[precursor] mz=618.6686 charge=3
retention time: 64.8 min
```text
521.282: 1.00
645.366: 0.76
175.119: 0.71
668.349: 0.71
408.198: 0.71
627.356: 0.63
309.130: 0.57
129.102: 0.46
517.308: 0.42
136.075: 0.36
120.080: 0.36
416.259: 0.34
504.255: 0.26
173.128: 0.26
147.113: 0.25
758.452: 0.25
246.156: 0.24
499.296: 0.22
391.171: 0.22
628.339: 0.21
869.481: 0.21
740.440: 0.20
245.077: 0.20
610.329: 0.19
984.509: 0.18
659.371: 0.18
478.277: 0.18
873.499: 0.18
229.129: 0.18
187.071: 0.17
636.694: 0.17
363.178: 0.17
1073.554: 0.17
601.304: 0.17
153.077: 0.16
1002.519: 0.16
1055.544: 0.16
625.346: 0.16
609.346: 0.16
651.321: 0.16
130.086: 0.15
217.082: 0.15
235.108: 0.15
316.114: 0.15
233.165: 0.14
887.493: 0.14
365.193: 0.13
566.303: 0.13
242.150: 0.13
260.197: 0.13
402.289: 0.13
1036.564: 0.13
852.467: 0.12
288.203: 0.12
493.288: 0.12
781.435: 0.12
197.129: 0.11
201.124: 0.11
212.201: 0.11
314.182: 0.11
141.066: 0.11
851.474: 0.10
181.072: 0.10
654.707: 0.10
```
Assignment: [Carbamyl]-HQVLFIADEIQTGLAR (prob. 99%)
Modified residues: carbamylation on the N-terminus | Precursor error: +2.4 ppm | Share of listed intensity explained: 69% | Bonds covered: 14 of 15 | Precursor neutral mass: 1852.984 Da
Annotated peaks:
```text
521.282: 1.00 b4
645.366: 0.76 y6
175.119: 0.71 y1
668.349: 0.71 b5
408.198: 0.71 b3
627.356: 0.63 y6-H2O
309.130: 0.57 b2
129.102: 0.46 ?
517.308: 0.42 y5
136.075: 0.36 ?
120.080: 0.36 F immonium
416.259: 0.34 y4
504.255: 0.26 b4-NH3
173.128: 0.26 ?
147.113: 0.25 ?
758.452: 0.25 y7
246.156: 0.24 y2
499.296: 0.22 y5-H2O
391.171: 0.22 b3-NH3
628.339: 0.21 y6-NH3
869.481: 0.21 y8-H2O
740.440: 0.20 y7-H2O
245.077: 0.20 internal-DE
610.329: 0.19 ?
984.509: 0.18 y9-H2O
659.371: 0.18 ?
478.277: 0.18 ?
873.499: 0.18 ?
229.129: 0.18 y2-NH3
187.071: 0.17 internal-AD
636.694: 0.17 ?
363.178: 0.17 ?
1073.554: 0.17 y10
601.304: 0.17 ?
153.077: 0.16 a1
1002.519: 0.16 y9
1055.544: 0.16 y10-H2O
625.346: 0.16 ?
609.346: 0.16 ?
651.321: 0.16 b5-NH3
130.086: 0.15 ?
217.082: 0.15 internal-DE-CO
235.108: 0.15 ?
316.114: 0.15 internal-ADE
233.165: 0.14 ?
887.493: 0.14 y8
365.193: 0.13 ?
566.303: 0.13 ?
242.150: 0.13 internal-IQ
260.197: 0.13 ?
402.289: 0.13 ?
1036.564: 0.13 ?
852.467: 0.12 b7
288.203: 0.12 ?
493.288: 0.12 a4
781.435: 0.12 b6
197.129: 0.11 ?
201.124: 0.11 ?
212.201: 0.11 ?
314.182: 0.11 y6-H2O^2+
141.066: 0.11 ?
851.474: 0.10 ?
181.072: 0.10 b1
654.707: 0.10 ?
```

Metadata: The specimen is from Homo sapiens. For digestion, trypsin was used. Frag. method: HCD.